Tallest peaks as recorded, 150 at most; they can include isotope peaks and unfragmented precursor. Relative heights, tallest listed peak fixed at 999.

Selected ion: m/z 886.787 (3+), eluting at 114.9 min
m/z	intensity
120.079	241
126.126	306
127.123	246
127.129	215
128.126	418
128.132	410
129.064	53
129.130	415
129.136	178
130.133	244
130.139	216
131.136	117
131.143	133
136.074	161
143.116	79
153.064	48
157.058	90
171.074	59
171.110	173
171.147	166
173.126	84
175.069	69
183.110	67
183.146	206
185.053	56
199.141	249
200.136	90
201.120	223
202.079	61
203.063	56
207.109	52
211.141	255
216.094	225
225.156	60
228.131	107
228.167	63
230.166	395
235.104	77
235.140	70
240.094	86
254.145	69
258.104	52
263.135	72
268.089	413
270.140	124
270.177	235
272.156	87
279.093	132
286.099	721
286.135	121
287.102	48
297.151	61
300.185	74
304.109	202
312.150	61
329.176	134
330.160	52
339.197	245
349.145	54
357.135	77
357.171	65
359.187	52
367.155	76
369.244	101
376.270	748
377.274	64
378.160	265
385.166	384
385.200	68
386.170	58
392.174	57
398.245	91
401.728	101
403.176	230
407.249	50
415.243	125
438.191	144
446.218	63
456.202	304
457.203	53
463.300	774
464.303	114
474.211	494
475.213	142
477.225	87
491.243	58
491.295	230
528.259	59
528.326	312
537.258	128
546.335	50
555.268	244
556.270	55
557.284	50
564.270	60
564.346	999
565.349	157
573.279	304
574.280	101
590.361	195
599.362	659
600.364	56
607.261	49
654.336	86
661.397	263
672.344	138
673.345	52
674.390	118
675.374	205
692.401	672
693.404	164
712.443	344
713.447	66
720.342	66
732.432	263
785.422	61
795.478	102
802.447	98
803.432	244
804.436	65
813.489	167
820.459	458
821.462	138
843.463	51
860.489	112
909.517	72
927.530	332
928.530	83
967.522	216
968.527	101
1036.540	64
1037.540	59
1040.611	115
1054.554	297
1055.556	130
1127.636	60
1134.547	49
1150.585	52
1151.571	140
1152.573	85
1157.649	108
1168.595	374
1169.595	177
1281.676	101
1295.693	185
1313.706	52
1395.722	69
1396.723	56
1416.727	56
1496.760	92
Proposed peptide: DSTVAVVVYDITNLNSFQQTSK[TMT6plex]
Estimated probability: 0.99
Modifications: a TMT 6/10/11-plex tag on K22
Calculated monoisotopic mass: 2657.3751 Da
Explained intensity: 72%
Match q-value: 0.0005
Neutral mass: 2657.339 Da
Order not shown by the fragments: D1-S2, V8-I11
Peak assignments: 120.079 F immonium | 126.126 reporter | 127.123 reporter | 127.129 reporter | 128.126 reporter | 128.132 reporter | 129.130 reporter | 129.136 reporter | 130.133 reporter | 130.139 reporter | 131.136 reporter | 131.143 reporter | 136.074 Y immonium | 143.116 int VA-CO | 171.110 int VA | 171.147 int VV-CO | 173.126 int TV-CO | 175.069 a2+ | 183.110 int TV-H2O | 185.053 b2-H2O+ | 199.141 int VV | 200.136 int NL-CO | 201.120 int TV | 202.079 int NS | 203.063 b2+ | 207.109 int SF-CO | 216.094 int TN | 228.131 int NL | 230.166 tag ion | 235.104 int SF | 235.140 int VY-CO | 254.145 int TVA-H2O | 263.135 int VY | 270.177 int VAV | 272.156 int TVA | 279.093 int YD | 286.099 b3-H2O+ | 287.102 b3-H2O+ iso1 | 304.109 b3+ | 312.150 int DIT-H2O | 329.176 int ITN | 330.160 int DIT | 349.145 int NSF | 359.187 int STVA | 369.244 int VAVV | 376.270 y1+ | 377.274 y1+ iso1 | 378.160 int VYD | 385.166 b4-H2O+ | 386.170 b4-H2O+ iso1 | 392.174 int YDI | 401.728 y5-H2O++ | 403.176 b4+ | 446.218 a5+ | 456.202 b5-H2O+ | 457.203 b5-H2O+ iso1 | 463.300 y2+ | 464.303 y2+ iso1 | 474.211 b5+ | 475.213 b5+ iso1 | 477.225 int VVYD | 491.243 int VYDI | 546.335 y3-H2O+ | 555.268 b6-H2O+ | 556.270 b6-H2O+ iso1 | 564.346 y3+ | 565.349 y3+ iso1 | 573.279 b6+ | 574.280 b6+ iso1 | 654.336 b7-H2O+ | 672.344 b7+ | 673.345 b7+ iso1 | 674.390 y4-H2O+ | 675.374 y4-NH3+ | 692.401 y4+ | 693.404 y4+ iso1 | 802.447 y5-H2O+ | 803.432 y5-NH3+ | 804.436 y5-NH3+ iso1 | 820.459 y5+ | 821.462 y5+ iso1 | 967.522 y6+ | 968.527 y6+ iso1 | 1036.540 y7-H2O+ | 1037.540 y7-H2O+ iso1 | 1054.554 y7+ | 1055.556 y7+ iso1 | 1150.585 y8-H2O+ | 1151.571 y8-NH3+ | 1152.573 y8-NH3+ iso1 | 1168.595 y8+ | 1169.595 y8+ iso1 | 1281.676 y9+ | 1395.722 y10+ | 1396.723 y10+ iso1 | 1496.760 y11+

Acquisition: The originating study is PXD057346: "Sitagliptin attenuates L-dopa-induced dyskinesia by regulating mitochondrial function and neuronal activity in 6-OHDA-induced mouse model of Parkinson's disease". Sample organism: Mus musculus. Recorded for this sample: run type: fraction series; material: striatum; mixed conditions: vehicle + L-dopa and sitagliptin + L-dopa; fraction: fraction 01. Protein digestion was performed with trypsin. Instrument: Orbitrap Exploris 240 (fragmentation by HCD).